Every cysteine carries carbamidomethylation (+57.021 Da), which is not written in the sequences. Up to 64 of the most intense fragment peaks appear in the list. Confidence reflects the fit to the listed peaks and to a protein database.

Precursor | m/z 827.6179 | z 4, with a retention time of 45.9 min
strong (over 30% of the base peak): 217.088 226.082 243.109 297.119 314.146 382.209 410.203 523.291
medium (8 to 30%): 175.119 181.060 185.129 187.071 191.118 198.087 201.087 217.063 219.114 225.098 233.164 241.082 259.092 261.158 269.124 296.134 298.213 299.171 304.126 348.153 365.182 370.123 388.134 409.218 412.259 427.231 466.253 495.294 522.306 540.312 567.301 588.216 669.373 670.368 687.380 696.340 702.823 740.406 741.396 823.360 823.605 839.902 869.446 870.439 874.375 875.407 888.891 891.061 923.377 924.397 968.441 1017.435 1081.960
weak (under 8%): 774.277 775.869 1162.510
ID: QNALLFAEEEEGEAGAEDKRS(ph)QEETPGHR
Probability correct: 60%
Close rivals: other 40%
Ions assigned: 175.119 (y1), 185.129 (int. AL), 187.071 (int. EG), 191.118 (int. FA-CO), 201.087 (int. AE), 219.114 (int. FA), 225.098 (b2-H2O), 226.082 (b2-NH3), 233.164 (int. LF-CO), 241.082 (int. EE-H2O), 243.109 (b2), 259.092 (int. EE), 261.158 (int. LF), 296.134 (b3-H2O), 297.119 (b3-NH3), 298.213 (int. ALL), 299.171 (int. NAL), 314.146 (b3), 348.153 (int. FAE), 370.123 (int. EEE-H2O), 388.134 (int. EEE), 409.218 (b4-H2O), 410.203 (b4-NH3), 427.231 (b4), 466.253 (y4), 522.306 (b5-H2O), 523.291 (b5-NH3), 540.312 (b5), 567.301 (y5), 669.373 (b6-H2O), 687.380 (b6), 696.340 (y6), 702.823 (y11++), 740.406 (b7-H2O), 741.396 (b7-NH3), 775.869 (y13-H3PO4++), 823.360 (precursor-NH3++++), 823.605 (precursor-NH3++++ isotope), 839.902 (y15-H3PO4++), 869.446 (b8-H2O), 870.439 (b8-NH3), 874.375 (y23+++), 875.407 (y16-H3PO4++), 888.891 (y15++), 923.377 (y24+++), 924.397 (y16++), 968.441 (y18-H3PO4++), 1017.435 (y18++), 1081.960 (y19++)

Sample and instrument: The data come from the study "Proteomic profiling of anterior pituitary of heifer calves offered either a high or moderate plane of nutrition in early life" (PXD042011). Sampled organism(s): Bos taurus. Sample details: material: anterior pituitary; time: 21 weeks of age. The proteins had been digested by trypsin. Mass spectrometer: Q Exactive HF. Fragmentation method: HCD.